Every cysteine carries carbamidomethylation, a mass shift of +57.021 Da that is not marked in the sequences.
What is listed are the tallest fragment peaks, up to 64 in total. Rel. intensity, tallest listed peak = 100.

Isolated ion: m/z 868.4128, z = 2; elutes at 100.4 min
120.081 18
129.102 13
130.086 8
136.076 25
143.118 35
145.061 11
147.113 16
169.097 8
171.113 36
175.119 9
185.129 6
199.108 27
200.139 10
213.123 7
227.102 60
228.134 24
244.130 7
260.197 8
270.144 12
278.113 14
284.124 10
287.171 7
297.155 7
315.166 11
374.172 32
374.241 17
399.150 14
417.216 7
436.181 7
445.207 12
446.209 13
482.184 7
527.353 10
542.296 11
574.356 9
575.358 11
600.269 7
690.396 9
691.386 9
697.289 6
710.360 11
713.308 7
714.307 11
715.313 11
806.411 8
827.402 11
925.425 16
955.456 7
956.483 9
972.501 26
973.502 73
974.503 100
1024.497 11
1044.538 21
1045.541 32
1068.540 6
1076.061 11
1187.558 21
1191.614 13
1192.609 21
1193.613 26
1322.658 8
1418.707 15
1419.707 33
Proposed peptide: SAYNIYVSESFQEAK
Conf.: strong, 90%
Molecular formula: C78H114N18O27; Precursor mass error: +0.6 ppm; Backbone bonds with an ion: 5 of 14; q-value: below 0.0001; Source protein: Transcription factor A, mitochondrial (Tfam, P40630); Protein's organism: Mus musculus; Order not fixed by the main ion series: S1-N4, S8-A14
Peak annotations: 120.081 = imm(F), 129.102 = y1-H2O, 130.086 = y1-NH3, 136.076 = imm(Y), 147.113 = y1, 200.139 = y2-H2O, 436.181 = b4, 925.425 = y8, 1024.497 = y9, 1187.558 = y10

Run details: This one is from Mus musculus. Sample details: genotype: wild type. Proteolysis: trypsin. Instrument: Q Exactive Plus (fragmentation by HCD).